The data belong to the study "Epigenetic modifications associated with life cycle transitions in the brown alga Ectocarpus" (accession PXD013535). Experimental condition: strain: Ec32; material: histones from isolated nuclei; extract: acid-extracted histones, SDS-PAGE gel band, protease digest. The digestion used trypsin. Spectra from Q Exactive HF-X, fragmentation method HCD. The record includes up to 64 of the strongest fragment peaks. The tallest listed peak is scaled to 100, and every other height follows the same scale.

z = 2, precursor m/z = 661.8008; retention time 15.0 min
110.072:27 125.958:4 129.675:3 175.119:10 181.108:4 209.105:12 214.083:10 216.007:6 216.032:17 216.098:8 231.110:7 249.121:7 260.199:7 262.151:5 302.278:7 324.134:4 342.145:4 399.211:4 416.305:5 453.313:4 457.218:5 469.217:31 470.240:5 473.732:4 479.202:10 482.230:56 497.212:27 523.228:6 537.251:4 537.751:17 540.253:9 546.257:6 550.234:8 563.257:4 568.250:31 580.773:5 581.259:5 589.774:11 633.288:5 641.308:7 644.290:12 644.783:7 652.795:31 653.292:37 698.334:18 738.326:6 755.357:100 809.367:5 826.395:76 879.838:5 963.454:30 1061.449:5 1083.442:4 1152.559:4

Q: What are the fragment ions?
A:
mz,ion
110.07,immonium H
175.12,y1
181.11,int(HA-CO)
209.11,int(HA)
214.08,b3-H2O
216.10,int(SQ)
262.15,y2
342.15,b4-H2O
399.21,y3
469.22,a5
479.20,b5-H2O
482.23,y11^2+
497.21,b5
537.25,y12-H2O^2+
537.75,y12-NH3^2+
540.25,a6
546.26,y12^2+
550.23,b6-H2O
568.25,b6
580.77,y13-H2O^2+
581.26,y13-NH3^2+
589.77,y13^2+
633.29,y14^2+
641.31,y7
652.80,parent-H2O^2+
653.29,parent-NH3^2+
698.33,y8
738.33,y9-NH3
755.36,y9
809.37,y10-NH3
826.40,y10
963.45,y11
1061.45,b13

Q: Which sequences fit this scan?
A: GSSQHAGGGGGAHSR
Probability: 99%

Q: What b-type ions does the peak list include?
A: b5, b6 and b13.

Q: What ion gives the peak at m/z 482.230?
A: The ion observed at m/z 482.230 is y11^2+. It represents the last 11 residues (HAGGGGGAHSR), charge 2+.